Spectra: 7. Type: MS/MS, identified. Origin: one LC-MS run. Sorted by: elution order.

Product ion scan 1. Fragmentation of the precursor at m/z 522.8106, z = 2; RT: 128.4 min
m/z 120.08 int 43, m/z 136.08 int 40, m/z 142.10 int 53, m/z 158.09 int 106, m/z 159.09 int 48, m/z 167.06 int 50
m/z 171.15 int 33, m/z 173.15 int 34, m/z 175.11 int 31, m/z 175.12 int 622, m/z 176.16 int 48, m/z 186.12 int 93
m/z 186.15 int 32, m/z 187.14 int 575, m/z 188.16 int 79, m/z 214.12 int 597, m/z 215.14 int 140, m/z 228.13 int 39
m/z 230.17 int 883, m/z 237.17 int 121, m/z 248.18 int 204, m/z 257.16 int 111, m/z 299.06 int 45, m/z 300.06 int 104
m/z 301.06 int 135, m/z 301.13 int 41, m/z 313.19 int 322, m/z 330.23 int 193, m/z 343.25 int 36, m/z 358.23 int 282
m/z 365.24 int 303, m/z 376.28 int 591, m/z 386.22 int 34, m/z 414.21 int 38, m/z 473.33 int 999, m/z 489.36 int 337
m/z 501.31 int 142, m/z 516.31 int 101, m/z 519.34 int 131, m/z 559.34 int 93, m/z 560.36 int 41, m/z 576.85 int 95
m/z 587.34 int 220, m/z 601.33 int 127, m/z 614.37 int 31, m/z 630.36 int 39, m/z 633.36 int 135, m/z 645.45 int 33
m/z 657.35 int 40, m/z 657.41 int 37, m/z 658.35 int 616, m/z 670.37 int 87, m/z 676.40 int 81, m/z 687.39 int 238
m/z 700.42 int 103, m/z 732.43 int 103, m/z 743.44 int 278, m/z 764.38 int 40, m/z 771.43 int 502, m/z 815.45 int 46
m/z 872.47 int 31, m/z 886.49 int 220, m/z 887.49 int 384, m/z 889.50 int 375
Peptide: [+229.1629]-QWGGLVR (secure, 99%)
Fragment assignments: y1 at 175.12; y5 at 501.31; y6 at 687.39; b1 at 358.23; b3 at 601.33; b4 at 658.35; b5 at 771.43; y1-NH3 at 158.09; y2-NH3 at 257.16; y6-NH3 at 670.37; a1 at 330.23; a4 at 630.36; a5 at 743.44; GGL internal at 228.13; WGG internal at 301.13; WGGL internal at 414.21; W immonium at 159.09; cleaved tag at 230.17

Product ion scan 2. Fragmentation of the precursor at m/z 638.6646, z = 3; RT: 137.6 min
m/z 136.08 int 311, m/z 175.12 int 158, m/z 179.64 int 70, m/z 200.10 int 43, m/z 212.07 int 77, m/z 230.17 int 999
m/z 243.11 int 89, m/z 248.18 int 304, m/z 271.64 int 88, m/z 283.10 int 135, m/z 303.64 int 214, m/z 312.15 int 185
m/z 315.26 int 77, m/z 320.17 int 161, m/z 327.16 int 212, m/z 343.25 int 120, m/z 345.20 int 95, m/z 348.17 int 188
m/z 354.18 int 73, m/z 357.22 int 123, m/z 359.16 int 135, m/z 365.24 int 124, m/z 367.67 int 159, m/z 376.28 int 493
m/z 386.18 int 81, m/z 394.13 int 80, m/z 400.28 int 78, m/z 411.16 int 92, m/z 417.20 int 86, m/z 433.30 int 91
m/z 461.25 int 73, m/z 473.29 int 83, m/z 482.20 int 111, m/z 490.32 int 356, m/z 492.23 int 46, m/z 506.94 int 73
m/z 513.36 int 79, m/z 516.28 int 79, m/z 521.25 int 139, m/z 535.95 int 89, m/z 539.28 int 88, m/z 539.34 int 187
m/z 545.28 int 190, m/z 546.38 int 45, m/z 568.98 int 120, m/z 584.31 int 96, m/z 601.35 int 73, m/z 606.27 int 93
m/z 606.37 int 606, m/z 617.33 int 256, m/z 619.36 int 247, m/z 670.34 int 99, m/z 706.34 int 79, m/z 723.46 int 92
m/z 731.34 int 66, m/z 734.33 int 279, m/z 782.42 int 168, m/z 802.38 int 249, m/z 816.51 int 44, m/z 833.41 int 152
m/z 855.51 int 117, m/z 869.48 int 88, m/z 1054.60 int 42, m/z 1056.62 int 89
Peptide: [+229.1629]-DM[+15.9949]NQVLDAYENK[+229.1629] (probable, 90%)
Fragment assignments: y1 at 376.28; y2 at 490.32; y3 at 619.36; y4 at 782.42; b1 at 345.20; b2 at 492.23; b3 at 606.27; b4 at 734.33; b5 at 833.41; y2-NH3 at 473.29; y3-H2O at 601.35; b4-CH4SO at 670.34; a4 at 706.34; Y immonium at 136.08; cleaved tag at 230.17

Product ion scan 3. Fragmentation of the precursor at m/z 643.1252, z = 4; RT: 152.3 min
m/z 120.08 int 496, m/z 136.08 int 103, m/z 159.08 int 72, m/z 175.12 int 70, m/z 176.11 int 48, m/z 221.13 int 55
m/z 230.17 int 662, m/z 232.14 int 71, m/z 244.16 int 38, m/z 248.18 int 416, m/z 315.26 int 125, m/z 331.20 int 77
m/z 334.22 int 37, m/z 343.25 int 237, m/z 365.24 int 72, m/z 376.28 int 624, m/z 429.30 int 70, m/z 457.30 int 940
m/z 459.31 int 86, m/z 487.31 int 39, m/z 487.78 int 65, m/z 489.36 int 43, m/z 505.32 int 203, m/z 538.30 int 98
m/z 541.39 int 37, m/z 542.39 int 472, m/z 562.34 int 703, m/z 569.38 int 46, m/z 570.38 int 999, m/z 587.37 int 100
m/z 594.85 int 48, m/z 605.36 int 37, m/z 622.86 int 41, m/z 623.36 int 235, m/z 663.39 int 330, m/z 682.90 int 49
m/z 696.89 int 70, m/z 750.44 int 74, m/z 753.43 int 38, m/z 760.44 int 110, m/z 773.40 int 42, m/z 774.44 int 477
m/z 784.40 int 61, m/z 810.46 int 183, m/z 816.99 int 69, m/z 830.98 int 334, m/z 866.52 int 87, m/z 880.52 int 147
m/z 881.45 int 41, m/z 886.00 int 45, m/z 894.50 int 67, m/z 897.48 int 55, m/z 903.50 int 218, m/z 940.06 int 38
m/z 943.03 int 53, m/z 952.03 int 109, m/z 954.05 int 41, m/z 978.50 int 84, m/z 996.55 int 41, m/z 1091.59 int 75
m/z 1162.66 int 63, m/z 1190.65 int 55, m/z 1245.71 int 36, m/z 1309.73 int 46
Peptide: [+229.1629]-INIPPPSVNRTEIVFTGEK[+229.1629] (secure, 99%)
Fragment assignments: y1 at 376.28; y2 at 505.32; y3 at 562.34; y4 at 663.39; y5 at 810.46; y14²⁺ at 903.50; y15²⁺ at 952.03; b1 at 343.25; b2 at 457.30; b3 at 570.38; b12²⁺ at 774.44; b13²⁺ at 830.98; b14²⁺ at 880.52; b15²⁺ at 954.05; y2-H2O at 487.31; y2-H2O²⁺ at 244.16; y14-H2O²⁺ at 894.50; y15-H2O²⁺ at 943.03; a1 at 315.26; a2 at 429.30; a3 at 542.39; TG internal at 159.08; F immonium at 120.08; cleaved tag at 230.17

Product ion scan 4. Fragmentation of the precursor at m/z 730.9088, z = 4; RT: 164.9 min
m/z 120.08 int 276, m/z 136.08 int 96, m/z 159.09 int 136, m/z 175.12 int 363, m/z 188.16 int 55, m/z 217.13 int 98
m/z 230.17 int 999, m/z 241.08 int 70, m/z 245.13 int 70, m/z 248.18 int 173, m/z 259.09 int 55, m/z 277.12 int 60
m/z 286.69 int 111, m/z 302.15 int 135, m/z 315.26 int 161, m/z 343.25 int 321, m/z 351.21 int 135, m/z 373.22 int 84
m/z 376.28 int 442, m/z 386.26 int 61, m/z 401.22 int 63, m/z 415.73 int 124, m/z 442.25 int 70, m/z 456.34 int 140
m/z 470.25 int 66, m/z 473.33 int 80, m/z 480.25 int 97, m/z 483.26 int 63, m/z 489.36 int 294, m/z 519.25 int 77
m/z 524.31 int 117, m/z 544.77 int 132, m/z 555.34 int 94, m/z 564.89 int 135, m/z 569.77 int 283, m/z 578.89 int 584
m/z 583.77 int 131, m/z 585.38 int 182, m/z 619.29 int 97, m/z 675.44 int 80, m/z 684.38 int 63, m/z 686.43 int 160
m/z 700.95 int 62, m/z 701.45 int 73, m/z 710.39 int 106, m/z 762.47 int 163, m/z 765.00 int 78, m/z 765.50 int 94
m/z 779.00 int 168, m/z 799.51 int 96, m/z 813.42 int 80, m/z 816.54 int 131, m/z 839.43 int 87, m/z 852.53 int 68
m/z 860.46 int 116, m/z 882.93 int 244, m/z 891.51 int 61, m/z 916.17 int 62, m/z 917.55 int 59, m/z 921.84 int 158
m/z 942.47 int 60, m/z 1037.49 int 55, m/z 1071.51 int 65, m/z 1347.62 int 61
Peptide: [+229.1629]-LIETLK[+229.1629]PFGVFEEEEELQRR (secure, 99%)
Fragment assignments: y1 at 175.12; y4²⁺ at 286.69; y5²⁺ at 351.21; y6²⁺ at 415.73; y7²⁺ at 480.25; y8²⁺ at 544.77; y14²⁺ at 882.93; b1 at 343.25; b2 at 456.34; b3 at 585.38; b4 at 686.43; b5 at 799.51; b6²⁺ at 578.89; b8²⁺ at 700.95; b10²⁺ at 779.00; b11²⁺ at 852.53; b19³⁺ at 916.17; y3-NH3 at 442.25; y4-NH3 at 555.34; y5-NH3 at 684.38; y6-NH3 at 813.42; y7-NH3 at 942.47; y8-NH3 at 1071.51; y10-NH3 at 1347.62; a1 at 315.26; PF-CO internal at 217.13; EE-H2O internal at 241.08; PF internal at 245.13; EE internal at 259.09; FE internal at 277.12; PFG internal at 302.15; PFGV internal at 401.22; F immonium at 120.08; cleaved tag at 230.17; b8²⁺+i at 701.45

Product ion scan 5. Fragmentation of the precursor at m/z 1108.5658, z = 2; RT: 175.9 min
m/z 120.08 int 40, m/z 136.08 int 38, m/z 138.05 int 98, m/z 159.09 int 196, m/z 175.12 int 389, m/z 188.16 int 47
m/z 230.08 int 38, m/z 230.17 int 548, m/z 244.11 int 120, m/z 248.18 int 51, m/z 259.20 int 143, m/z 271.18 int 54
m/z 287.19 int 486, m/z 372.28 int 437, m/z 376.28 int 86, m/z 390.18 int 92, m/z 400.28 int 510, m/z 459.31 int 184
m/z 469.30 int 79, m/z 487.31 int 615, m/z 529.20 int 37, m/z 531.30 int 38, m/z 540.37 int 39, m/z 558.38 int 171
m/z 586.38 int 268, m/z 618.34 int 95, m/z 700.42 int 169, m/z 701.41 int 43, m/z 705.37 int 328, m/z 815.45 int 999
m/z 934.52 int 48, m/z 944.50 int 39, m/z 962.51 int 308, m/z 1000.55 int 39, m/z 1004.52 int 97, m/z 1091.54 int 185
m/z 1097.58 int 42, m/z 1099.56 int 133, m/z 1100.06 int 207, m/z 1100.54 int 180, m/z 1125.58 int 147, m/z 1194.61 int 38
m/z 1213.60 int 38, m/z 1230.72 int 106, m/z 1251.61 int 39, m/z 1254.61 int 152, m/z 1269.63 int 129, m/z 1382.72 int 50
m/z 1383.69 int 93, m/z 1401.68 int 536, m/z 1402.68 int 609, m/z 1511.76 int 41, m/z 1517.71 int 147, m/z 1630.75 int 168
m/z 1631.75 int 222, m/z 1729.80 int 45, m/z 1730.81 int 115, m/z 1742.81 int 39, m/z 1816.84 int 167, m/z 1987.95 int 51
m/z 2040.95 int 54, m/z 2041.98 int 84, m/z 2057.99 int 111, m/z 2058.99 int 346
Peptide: [+229.1629]-GLSVNDFYSGLESSGWLR (secure, 99%)
Fragment assignments: y1 at 175.12; y4 at 531.30; y5 at 618.34; y6 at 705.37; y9 at 1004.52; y10 at 1091.54; y11 at 1254.61; y12 at 1401.68; y14 at 1630.75; y16 at 1816.84; b1 at 287.19; b2 at 400.28; b3 at 487.31; b4 at 586.38; b5 at 700.42; b6 at 815.45; b7 at 962.51; b8 at 1125.58; b10 at 1269.63; b11 at 1382.72; b12 at 1511.76; y2-NH3 at 271.18; b3-H2O at 469.30; b7-H2O at 944.50; b10-H2O at 1251.61; a1 at 259.20; a2 at 372.28; a3 at 459.31; a4 at 558.38; a7 at 934.52; a8 at 1097.58; prec-H2O²⁺ at 1099.56; prec-NH3²⁺ at 1100.06; ND internal at 230.08; GW internal at 244.11; F immonium at 120.08; Y immonium at 136.08; W immonium at 159.09; cleaved tag at 230.17; y12+i at 1402.68; y14+i at 1631.75

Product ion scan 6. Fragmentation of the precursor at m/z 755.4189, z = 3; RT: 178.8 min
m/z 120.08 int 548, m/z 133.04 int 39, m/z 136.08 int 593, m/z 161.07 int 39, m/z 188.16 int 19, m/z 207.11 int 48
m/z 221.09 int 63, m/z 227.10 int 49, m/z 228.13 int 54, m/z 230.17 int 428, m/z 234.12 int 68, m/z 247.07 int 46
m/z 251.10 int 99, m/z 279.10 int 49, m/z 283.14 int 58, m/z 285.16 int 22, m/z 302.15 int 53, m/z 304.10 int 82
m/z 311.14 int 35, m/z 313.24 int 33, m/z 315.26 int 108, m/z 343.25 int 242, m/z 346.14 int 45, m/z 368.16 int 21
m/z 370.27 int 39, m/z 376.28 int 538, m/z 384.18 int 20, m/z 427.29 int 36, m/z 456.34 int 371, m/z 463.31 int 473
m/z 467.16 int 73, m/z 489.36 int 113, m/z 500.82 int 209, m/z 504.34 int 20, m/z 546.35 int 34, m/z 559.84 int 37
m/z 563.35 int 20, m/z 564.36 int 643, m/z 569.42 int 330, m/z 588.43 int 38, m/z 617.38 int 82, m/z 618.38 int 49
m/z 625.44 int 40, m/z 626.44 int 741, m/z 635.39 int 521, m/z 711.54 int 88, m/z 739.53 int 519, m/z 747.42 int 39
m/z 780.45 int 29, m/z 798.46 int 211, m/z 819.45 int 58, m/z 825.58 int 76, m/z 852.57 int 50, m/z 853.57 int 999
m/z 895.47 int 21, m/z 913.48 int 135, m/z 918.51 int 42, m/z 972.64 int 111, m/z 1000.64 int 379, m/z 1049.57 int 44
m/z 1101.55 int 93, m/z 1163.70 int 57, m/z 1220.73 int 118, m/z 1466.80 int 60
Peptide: [+229.1629]-ILLGLNFYGMDYATSK[+229.1629] (secure, 99%)
Fragment assignments: y1 at 376.28; y2 at 463.31; y3 at 564.36; y4 at 635.39; y5 at 798.46; y6 at 913.48; y8 at 1101.55; b1 at 343.25; b2 at 456.34; b3 at 569.42; b4 at 626.44; b5 at 739.53; b6 at 853.57; b7 at 1000.64; b8 at 1163.70; b9 at 1220.73; b11 at 1466.80; y3-H2O at 546.35; y4-H2O at 617.38; y5-H2O at 780.45; y6-H2O at 895.47; a1 at 315.26; a5 at 711.54; a6 at 825.58; a7 at 972.64; YG internal at 221.09; LN internal at 228.13; MD internal at 247.07; DY-CO internal at 251.10; DY internal at 279.10; FY-CO internal at 283.14; GLN internal at 285.16; GMD internal at 304.10; FY internal at 311.14; FYG internal at 368.16; YGMD internal at 467.16; F immonium at 120.08; Y immonium at 136.08; cleaved tag at 230.17

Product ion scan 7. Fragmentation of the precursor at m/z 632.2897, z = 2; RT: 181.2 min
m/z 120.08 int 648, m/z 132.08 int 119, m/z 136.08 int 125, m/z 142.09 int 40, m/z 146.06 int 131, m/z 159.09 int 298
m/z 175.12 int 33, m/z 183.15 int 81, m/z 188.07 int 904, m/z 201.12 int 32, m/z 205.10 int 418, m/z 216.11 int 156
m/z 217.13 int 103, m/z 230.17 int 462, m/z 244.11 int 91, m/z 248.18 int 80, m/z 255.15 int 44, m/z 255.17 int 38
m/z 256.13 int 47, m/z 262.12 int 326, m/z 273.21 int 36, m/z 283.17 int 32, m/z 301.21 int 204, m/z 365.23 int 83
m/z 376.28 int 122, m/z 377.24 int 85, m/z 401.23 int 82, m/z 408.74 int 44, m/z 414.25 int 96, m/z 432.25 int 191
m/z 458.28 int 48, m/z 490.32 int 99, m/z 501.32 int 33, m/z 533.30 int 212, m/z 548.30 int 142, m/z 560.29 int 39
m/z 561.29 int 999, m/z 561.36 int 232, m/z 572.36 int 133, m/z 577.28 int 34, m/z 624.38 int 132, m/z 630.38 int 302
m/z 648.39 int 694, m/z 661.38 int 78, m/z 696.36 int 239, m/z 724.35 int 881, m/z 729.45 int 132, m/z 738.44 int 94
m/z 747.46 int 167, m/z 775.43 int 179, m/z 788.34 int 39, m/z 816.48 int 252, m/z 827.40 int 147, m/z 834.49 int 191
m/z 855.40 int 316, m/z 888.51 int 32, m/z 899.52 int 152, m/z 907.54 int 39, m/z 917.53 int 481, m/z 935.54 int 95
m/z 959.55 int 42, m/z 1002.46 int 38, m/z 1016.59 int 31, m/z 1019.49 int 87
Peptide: [+229.1629]-AMEYMFGW (secure, 99%)
Fragment assignments: y1 at 205.10; y2 at 262.12; b1 at 301.21; b2 at 432.25; b3 at 561.29; b4 at 724.35; b5 at 855.40; b6 at 1002.46; y2-H2O at 244.11; a1 at 273.21; a3 at 533.30; a4 at 696.36; a5 at 827.40; F immonium at 120.08; Y immonium at 136.08; W immonium at 159.09; cleaved tag at 230.17

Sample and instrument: Biological source: Homo sapiens. Sample conditions: material: lung tissue; clinical group: never-smoker lung adenocarcinoma without EGFR or ALK alteration; extract: tryptic peptides, high-pH reversed-phase fraction, global proteome; fraction: 10. The protein sample was treated with trypsin for digestion. Spectra were recorded on Q Exactive using HCD fragmentation.